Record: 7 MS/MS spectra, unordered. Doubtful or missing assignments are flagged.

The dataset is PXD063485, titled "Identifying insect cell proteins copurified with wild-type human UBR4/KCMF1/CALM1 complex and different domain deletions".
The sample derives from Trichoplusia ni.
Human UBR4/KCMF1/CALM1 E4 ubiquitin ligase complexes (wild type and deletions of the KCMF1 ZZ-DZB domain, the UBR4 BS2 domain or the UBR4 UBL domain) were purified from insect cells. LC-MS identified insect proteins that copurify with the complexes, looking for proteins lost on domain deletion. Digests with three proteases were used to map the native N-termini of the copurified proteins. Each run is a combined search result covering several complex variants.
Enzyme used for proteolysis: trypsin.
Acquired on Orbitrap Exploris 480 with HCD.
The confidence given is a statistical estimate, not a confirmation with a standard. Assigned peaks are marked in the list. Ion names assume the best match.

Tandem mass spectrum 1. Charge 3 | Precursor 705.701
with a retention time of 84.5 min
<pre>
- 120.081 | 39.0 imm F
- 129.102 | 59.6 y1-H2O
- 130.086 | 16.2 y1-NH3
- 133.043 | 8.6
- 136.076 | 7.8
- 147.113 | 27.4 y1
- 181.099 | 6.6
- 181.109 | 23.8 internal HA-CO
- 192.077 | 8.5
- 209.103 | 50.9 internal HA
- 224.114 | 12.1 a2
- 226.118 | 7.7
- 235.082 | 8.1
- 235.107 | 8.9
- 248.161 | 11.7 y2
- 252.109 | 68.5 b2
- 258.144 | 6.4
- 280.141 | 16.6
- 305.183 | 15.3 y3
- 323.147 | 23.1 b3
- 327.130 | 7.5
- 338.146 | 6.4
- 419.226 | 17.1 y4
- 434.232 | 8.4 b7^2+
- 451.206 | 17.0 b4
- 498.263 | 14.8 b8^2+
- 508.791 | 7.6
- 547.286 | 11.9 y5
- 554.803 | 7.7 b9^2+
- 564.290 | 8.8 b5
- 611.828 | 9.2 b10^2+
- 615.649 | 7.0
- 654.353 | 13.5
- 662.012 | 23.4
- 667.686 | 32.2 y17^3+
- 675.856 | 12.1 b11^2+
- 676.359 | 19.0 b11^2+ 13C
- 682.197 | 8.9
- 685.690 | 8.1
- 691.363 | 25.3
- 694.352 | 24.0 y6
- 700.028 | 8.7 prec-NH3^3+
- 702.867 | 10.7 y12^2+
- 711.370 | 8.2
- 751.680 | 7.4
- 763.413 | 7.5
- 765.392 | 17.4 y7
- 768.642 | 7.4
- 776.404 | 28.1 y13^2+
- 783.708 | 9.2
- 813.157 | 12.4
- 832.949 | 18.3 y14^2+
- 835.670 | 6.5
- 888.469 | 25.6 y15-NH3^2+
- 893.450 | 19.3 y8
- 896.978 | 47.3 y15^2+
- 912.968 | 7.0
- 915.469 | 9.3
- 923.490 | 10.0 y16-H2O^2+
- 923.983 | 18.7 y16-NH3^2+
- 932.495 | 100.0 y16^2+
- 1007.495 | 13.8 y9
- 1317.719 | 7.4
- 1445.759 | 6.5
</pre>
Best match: (carb)-AHAQIFRQINQAFQNGTK
ID confidence: fairly confident, 85%
Also possible: something unlisted (doubtful, 15%)
Protein's organism: Trichoplusia ni | Residues the ladder does not order: none

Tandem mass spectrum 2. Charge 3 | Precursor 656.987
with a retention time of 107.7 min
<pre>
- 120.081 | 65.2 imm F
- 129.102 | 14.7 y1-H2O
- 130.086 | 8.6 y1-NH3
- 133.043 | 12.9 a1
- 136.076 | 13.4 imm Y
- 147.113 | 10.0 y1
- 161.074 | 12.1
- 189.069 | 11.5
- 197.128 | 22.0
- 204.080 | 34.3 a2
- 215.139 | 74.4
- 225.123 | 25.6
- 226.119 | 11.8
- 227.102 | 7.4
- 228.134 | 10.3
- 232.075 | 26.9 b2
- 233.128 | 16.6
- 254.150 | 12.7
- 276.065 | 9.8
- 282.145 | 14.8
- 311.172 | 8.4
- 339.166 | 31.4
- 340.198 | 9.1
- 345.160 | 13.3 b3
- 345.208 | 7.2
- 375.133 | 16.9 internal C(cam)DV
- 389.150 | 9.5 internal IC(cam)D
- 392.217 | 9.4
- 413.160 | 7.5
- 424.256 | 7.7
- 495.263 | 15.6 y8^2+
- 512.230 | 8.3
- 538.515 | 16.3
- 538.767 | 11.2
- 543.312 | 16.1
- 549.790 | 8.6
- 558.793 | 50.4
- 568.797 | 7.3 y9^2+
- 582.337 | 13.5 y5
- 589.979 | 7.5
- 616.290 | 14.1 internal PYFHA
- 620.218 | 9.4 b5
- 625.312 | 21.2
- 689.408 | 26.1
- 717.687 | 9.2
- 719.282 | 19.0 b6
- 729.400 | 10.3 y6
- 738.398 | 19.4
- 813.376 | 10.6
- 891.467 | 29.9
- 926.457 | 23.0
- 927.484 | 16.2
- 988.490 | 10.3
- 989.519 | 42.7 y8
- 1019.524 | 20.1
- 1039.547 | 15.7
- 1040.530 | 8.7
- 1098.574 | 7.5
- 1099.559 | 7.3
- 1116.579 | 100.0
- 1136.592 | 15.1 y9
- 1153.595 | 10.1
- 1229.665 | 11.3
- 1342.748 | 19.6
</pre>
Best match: C(cam)AIC(cam)DVIFPYFHALNK as its M+1 isotope
ID confidence: confident, 99%
Protein's organism: Trichoplusia ni | Residues the ladder does not order: C1-A2, C4-D5, P9-Y10, H12-N15

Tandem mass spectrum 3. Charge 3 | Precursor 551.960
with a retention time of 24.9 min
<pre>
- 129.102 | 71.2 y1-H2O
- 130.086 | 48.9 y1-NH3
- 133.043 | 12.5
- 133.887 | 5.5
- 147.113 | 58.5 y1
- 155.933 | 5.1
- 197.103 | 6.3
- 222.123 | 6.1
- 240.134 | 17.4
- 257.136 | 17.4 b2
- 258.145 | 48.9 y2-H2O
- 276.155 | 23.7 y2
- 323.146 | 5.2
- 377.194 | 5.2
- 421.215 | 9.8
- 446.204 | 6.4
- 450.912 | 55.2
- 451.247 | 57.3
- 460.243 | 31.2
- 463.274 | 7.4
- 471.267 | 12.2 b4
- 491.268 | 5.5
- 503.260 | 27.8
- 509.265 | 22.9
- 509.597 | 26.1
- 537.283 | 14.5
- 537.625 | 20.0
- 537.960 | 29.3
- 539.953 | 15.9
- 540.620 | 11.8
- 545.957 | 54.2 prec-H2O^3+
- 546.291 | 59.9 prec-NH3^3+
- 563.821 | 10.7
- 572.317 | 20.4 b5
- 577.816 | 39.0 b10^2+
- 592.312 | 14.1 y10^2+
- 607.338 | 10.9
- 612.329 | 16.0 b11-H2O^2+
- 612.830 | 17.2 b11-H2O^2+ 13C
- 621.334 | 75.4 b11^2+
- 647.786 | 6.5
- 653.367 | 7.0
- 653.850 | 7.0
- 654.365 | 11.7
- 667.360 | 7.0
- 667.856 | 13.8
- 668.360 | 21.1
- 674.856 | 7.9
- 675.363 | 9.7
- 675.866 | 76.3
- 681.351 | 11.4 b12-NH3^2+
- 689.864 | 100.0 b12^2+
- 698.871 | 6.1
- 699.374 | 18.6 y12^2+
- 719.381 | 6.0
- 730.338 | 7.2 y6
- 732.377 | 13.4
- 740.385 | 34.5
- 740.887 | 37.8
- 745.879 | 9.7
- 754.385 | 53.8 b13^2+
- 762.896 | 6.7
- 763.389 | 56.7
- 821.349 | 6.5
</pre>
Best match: (carb)-GRTITPVRTESHEK
ID confidence: leaning, 80%
Also possible: something unlisted (doubtful, 20%)

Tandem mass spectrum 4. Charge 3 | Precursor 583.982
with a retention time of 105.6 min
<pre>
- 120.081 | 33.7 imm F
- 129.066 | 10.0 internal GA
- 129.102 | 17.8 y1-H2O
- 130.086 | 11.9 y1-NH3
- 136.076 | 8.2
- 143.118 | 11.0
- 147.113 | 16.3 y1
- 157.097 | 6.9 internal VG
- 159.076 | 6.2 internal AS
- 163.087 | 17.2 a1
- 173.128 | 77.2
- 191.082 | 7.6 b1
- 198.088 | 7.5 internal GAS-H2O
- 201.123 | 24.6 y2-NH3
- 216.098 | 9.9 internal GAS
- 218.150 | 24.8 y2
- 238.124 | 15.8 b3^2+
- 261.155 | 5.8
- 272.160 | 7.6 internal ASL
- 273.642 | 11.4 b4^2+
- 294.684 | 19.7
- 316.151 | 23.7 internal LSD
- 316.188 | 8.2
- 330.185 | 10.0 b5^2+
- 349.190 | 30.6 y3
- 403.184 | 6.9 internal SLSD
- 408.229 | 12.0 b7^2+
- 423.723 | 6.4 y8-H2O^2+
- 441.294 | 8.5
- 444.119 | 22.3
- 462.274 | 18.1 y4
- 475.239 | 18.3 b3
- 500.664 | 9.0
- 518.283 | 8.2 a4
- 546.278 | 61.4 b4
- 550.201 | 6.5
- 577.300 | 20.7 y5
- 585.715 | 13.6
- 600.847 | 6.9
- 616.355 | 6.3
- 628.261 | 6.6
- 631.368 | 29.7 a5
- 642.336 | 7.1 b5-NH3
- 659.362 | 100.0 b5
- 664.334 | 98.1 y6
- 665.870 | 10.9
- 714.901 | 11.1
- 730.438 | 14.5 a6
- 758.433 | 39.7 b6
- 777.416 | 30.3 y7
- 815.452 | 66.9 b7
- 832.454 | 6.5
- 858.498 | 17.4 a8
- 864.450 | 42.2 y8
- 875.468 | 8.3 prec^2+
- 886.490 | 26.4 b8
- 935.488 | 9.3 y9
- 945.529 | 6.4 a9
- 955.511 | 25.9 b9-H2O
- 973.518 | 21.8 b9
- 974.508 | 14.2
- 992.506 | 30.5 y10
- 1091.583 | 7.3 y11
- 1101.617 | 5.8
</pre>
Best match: (carb)-FQRAIVGASLSDIMAK
ID confidence: fairly confident, 90%
Protein's organism: Trichoplusia ni | Residues the ladder does not order: Q2-R3

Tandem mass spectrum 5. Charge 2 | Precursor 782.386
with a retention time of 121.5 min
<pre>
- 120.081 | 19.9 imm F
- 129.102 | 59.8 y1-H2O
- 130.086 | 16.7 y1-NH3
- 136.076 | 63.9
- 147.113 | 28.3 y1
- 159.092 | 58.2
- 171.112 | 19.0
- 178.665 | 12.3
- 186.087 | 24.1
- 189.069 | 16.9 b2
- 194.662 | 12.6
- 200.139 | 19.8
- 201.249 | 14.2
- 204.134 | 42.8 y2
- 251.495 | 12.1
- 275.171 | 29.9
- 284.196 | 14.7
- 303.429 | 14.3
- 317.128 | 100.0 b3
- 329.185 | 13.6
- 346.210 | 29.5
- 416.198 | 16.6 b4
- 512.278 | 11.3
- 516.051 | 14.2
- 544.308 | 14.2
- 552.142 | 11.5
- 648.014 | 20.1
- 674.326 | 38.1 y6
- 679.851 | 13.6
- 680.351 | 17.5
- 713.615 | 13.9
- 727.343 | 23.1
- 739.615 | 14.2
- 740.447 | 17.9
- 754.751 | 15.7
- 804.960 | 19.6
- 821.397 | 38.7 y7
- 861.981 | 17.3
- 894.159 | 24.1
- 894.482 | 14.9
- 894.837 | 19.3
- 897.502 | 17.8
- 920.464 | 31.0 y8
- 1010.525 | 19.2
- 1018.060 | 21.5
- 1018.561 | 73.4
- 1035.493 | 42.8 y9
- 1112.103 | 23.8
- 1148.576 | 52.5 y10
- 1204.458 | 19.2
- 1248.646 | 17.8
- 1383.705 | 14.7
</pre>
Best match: MGQVLDVFHDAFGK
ID confidence: confident, 99%
Protein's organism: Trichoplusia ni | Residues the ladder does not order: M1-G2, H9-F12

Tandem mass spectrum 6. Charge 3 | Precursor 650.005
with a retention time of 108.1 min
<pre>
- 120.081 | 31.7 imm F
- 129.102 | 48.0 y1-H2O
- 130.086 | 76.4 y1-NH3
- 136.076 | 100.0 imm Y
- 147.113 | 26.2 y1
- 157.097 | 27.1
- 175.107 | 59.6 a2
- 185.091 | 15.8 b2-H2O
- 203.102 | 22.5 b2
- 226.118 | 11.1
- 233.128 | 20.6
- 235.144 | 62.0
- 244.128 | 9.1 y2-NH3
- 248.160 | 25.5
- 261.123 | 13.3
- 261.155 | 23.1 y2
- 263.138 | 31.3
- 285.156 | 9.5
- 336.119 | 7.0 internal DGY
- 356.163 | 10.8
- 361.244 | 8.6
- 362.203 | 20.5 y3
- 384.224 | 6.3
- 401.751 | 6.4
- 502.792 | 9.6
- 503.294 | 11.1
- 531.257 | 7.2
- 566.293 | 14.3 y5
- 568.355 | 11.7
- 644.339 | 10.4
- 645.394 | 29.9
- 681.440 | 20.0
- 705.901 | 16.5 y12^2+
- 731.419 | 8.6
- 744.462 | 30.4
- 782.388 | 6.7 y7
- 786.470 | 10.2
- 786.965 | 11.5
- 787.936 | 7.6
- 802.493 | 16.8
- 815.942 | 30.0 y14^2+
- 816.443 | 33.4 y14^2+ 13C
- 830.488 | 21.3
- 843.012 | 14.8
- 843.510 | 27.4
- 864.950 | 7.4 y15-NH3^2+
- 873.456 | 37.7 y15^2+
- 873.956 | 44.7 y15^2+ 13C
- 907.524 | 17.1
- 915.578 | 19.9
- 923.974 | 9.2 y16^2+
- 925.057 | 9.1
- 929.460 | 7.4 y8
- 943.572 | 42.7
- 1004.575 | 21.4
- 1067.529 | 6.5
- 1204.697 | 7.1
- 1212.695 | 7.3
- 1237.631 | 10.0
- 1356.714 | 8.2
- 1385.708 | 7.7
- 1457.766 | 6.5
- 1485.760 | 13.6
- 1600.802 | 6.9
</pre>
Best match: TTDGYLLRVFCIGFTNK
ID confidence: confident, 99%
Protein's organism: Trichoplusia ni | Residues the ladder does not order: G4-Y5, L6-V9, C11-I12, G13-F14

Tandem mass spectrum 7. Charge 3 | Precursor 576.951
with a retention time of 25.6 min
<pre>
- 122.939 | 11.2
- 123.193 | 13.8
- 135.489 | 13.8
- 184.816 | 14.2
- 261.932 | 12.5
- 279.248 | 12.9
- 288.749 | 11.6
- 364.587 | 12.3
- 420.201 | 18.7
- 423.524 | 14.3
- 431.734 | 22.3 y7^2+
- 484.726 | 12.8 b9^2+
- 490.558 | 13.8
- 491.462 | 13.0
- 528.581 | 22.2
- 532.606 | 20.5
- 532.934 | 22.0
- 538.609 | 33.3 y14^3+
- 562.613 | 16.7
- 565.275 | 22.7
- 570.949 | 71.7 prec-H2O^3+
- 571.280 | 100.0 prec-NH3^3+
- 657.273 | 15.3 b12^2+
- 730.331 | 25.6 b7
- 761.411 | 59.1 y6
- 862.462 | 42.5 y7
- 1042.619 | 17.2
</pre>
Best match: N(deam)GGRALC(cam)HTC(cam)NARIK
ID confidence: leaning, 70%
Also possible: something unlisted (doubtful, 30%)